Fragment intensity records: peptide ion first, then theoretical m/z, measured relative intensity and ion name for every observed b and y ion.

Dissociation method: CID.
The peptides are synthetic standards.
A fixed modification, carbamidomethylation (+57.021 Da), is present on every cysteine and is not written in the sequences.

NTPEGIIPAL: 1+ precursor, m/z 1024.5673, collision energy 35
300.1918	3	y3
313.1506	1	b3
413.2758	18	y4
442.1932	1	b4
499.2147	2	b5
526.3599	1	y5
583.3813	1	y6
612.2988	9	b6
712.4240	1	y7
725.3828	100	b7
809.4767	76	y8
822.4356	4	b8
893.4727	35	b9
910.5244	3	y9

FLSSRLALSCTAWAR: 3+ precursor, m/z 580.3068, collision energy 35
175.1190	1	y1
216.6213	1	y3++
246.1561	3	y2
252.1399	1	y4++
261.1598	11	b2
296.1661	1	b5++
348.1918	1	b3
352.7081	1	b6++
382.6790	4	y6++
388.2267	5	b7++
426.1951	8	y7++
432.2354	20	y3
444.7687	8	b8++
482.7371	7	y8++
488.2847	9	b9++
503.2725	15	y4
518.2557	4	y9++
568.3000	20	b10++
574.7977	1	y10++
591.3250	3	b5
604.3202	16	y5
618.8239	4	b11++
652.8483	4	y11++
654.3425	10	b12++
696.3643	4	y12++
704.4090	2	b6
739.8802	100	y13++
747.3821	7	b13++
764.3508	14	y6
775.4461	8	b7
782.9007	2	b14++
796.4223	4	y14++
851.3829	10	y7
888.5302	7	b8
964.4669	4	y8
975.5622	4	b9
1035.5040	1	y9
1135.5929	1	b10
1148.5881	1	y10
1236.6405	1	b11
1307.6776	1	b12

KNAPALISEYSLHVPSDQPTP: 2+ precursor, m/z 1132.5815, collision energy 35
314.1711	1	y3
314.1823	1	b3
411.2350	1	b4
442.2296	4	y4
482.2722	1	b5
544.2928	1	b10++
557.2566	1	y5
589.2960	1	y11++
595.3562	3	b6
644.2886	1	y6
644.3508	1	b12++
708.4403	9	b7
712.8802	2	b13++
735.3490	1	y13++
741.3414	45	y7
762.4145	4	b14++
795.4723	2	b8
835.4070	1	y15++
840.4098	13	y8
854.4568	2	b16++
891.9491	1	y16++
911.9703	5	b17++
924.5149	6	b9
927.4677	2	y17++
975.9940	23	y18++
975.9996	23	b18++
977.4687	14	y9
1011.5126	3	y19++
1024.5260	5	b19++
1068.5341	8	y20++
1075.0498	57	b20++
1087.5782	8	b10
1090.5527	5	y10
1174.6102	3	b11
1177.5848	8	y11
1287.6943	9	b12
1340.6481	8	y12
1424.7533	18	b13
1469.6907	3	y13
1523.8217	100	b14
1556.7228	17	y14
1620.8744	1	b15
1669.8068	5	y15
1707.9065	1	b16
1782.8909	2	y16
1822.9333	20	b17
1853.9280	1	y17
1950.9807	9	y18
1950.9919	9	b18

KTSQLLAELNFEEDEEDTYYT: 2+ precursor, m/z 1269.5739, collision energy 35
446.1922	3	y3
547.2399	2	y4
558.3246	11	b5
623.3455	2	b11++
662.2668	4	y5
671.4086	29	b6
742.4457	35	b7
791.3094	2	y6
809.9016	1	b14++
871.4883	44	b8
874.4229	5	b15++
920.3520	5	y7
984.5724	67	b9
996.4576	11	b17++
1035.3789	22	y8
1046.9814	24	b18++
1098.6154	37	b10
1128.5132	73	b19++
1164.4215	12	y9
1210.0448	100	b20++
1245.6837	50	b11

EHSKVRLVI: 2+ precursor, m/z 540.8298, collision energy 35
231.1703	5	y2
250.6814	1	y4++
267.1088	33	b2
291.1557	1	b5++
300.2156	1	y5++
354.1408	10	b3
369.2063	2	b6++
407.7791	7	y7++
425.7483	10	b7++
475.2825	100	b8++
476.3085	71	y8++
482.2358	3	b4
500.3555	31	y4
581.3042	2	b5
599.4239	34	y5
727.5189	23	y6
737.4053	4	b6
814.5509	79	y7
850.4894	1	b7
949.5578	5	b8
951.6098	1	y8

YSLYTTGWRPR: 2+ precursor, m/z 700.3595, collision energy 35
251.1026	12	b2
272.1717	69	y2
336.1904	5	y5++
364.1867	17	b3
386.7143	14	y6++
428.2728	19	y3
437.2381	27	y7++
518.7698	58	y8++
527.2500	11	b4
575.3118	70	y9++
613.3036	4	b10++
614.3521	22	y4
618.8278	60	y10++
628.2977	8	b5
671.3736	63	y5
729.3454	5	b6
772.4213	50	y6
786.3668	3	b7
873.4689	66	y7
972.4462	5	b8
1036.5323	33	y8
1128.5472	100	b9
1149.6163	6	y9
1225.6000	16	b10
1236.6484	3	y10

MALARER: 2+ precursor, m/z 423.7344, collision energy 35
175.1190	95	y1
203.0849	22	b2
266.1535	5	y4++
272.1572	5	b5++
304.1616	9	y2
316.1689	13	b3
322.6956	29	y5++
336.6785	5	b6++
358.2141	35	y6++
387.2061	6	b4
460.2627	6	y3
531.2997	17	y4
543.3072	12	b5
644.3839	36	y5
672.3497	100	b6
715.4210	6	y6

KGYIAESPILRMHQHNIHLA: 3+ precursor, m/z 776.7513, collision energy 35
227.1446	1	y4++
267.1577	1	b5++
284.1661	1	y5++
340.1979	13	y3
349.1870	4	b3
375.1951	1	b7++
453.2820	4	y4
462.2711	11	b4
480.2635	1	b9++
485.2543	1	y8++
533.3082	5	b5
550.7745	2	y9++
567.3250	7	y5
628.8251	3	y10++
662.3508	10	b6
680.3763	6	b12++
685.3671	9	y11++
704.3839	19	y6
748.9058	13	b13++
749.3828	24	b7
790.4355	11	y13++
812.9351	21	b14++
832.4424	5	y7
833.9515	29	y14++
846.4356	2	b8
881.4645	23	b15++
898.4728	28	y15++
933.9914	80	y16++
938.4860	28	b16++
959.5197	2	b9
969.5013	3	y8
990.5334	31	y17++
995.0280	100	b17++
1063.5575	17	b18++
1072.0651	23	y18++
1072.6038	23	b10
1100.5417	86	y9
1100.5758	86	y19++
1228.7048	1	b11
1256.6429	1	y10
1359.7454	1	b12
1369.7269	1	y11
1496.8042	1	b13
1579.8638	1	y13
1624.8628	1	b14
1666.8959	1	y14

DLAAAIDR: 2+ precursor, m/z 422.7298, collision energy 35
175.1190	1	y1
229.1183	53	b2
237.6372	1	y4++
273.1557	1	y5++
290.1459	11	y2
300.1554	44	b3
308.6743	4	y6++
365.2163	2	y7++
371.1925	39	b4
403.2299	36	y3
442.2296	29	b5
474.2671	60	y4
545.3042	64	y5
555.3137	8	b6
616.3413	100	y6
670.3406	1	b7

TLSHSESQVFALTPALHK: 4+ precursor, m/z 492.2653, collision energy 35
147.1128	1	y1
156.7691	1	y4+++
189.1201	1	y5+++
199.1315	1	y3++
215.1390	7	b2
220.1186	1	b4++
222.8026	1	y6+++
260.4973	1	y7+++
283.1765	5	y5++
284.1717	1	y2
284.1764	1	y8+++
302.1711	1	b3
328.1559	1	b6++
333.1992	7	y9+++
333.7003	7	y6++
366.2220	2	y10+++
371.6719	2	b7++
390.2423	2	y7++
408.9082	2	y11+++
425.7609	5	y8++
435.7012	17	b8++
437.9188	2	y12+++
439.2299	1	b4
468.2929	13	y4
485.2354	5	b9++
499.2951	8	y9++
509.9437	2	y14+++
548.8293	12	y10++
558.7697	2	b10++
565.3456	22	y5
584.6407	100	y16+++
594.2882	17	b11++
607.3161	4	b17+++
612.8586	4	y11++
622.3354	9	y17+++
650.8303	5	b12++
655.3046	3	b6
656.3746	4	y12++
666.3933	7	y6
701.3541	2	b13++
720.8959	1	y13++
742.3366	1	b7
764.4119	4	y14++
779.4774	4	y7
832.9414	1	y15++
850.5145	3	y8
870.3952	3	b8
910.4705	1	b17++
969.4636	1	b9
997.5829	1	y9
1116.5320	1	b10
1187.5691	1	b11
1300.6532	1	b12